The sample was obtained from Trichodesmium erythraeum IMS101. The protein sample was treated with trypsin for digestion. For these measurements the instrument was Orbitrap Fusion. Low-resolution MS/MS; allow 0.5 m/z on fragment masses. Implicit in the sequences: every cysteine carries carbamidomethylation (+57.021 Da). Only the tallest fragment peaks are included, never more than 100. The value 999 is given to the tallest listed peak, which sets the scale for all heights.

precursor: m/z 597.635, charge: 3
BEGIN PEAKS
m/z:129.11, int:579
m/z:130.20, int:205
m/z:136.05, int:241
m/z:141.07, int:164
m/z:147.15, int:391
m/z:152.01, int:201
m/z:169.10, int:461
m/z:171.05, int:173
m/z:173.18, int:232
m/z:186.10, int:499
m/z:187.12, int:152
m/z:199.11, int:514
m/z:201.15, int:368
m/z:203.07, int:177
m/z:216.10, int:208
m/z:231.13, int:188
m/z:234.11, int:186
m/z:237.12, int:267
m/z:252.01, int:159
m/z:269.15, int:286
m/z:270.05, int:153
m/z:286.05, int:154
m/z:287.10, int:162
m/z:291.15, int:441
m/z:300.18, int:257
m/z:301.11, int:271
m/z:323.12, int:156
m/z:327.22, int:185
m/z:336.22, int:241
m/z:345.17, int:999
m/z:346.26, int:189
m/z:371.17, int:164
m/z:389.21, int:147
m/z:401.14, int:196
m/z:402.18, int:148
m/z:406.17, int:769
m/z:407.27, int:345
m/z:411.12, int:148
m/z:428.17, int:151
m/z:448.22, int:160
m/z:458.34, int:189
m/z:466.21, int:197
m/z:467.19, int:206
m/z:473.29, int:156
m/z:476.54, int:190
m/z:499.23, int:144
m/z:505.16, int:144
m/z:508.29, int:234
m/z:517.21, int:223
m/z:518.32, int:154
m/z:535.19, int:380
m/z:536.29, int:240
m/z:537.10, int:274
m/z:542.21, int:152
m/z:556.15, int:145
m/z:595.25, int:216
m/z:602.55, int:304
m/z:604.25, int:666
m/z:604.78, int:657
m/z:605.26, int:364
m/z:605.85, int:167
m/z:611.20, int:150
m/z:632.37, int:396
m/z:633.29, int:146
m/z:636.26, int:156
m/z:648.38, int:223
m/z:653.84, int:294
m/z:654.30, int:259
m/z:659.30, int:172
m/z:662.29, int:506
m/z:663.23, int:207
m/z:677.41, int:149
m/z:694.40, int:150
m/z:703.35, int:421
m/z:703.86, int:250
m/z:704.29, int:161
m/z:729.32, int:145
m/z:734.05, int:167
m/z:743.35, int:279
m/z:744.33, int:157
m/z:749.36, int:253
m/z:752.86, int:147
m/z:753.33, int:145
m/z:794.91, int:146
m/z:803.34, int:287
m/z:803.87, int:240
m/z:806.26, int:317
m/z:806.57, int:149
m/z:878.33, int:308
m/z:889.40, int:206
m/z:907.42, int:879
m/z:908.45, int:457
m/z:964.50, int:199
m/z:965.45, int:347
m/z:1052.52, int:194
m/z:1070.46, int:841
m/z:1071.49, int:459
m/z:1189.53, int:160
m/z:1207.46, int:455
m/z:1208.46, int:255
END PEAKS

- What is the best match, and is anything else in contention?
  {"GQTVVVHYTGTLEDGSK": "almost certain"}

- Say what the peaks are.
  y1 (147.15); y2 (234.11); y3 (291.15); y4 (406.17); y5 (535.19); y6 (648.38); y7 (749.36); y8 (806.26); y9 (907.42); y10 (1070.46); y11 (1207.46); y11++ (604.25); y12++ (653.84); y13++ (703.35); y14++ (752.86); y15++ (803.34); b2 (186.10); b3 (287.10); y1-H2O (129.11); y2-H2O (216.10); y5-H2O (517.21); b3-H2O (269.15); b5-H2O (467.19); Y immonium (136.05); y9 iso1 (908.45); y10 iso1 (1071.49); y11 iso1 (1208.46)

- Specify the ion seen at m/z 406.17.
  Ion: y4. m/z: 406.17. Corresponds to the last 4 residues (DGSK), charge 1+.

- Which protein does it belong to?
  Peptidyl-prolyl cis-trans isomerase (Tery_1467, Q115R7), residues 114 to 130.

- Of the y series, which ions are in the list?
  y1, y2, y3, y4, y5, y6, y7, y8, y9, y10, y11, y12, y13, y14 and y15.

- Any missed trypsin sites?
  No.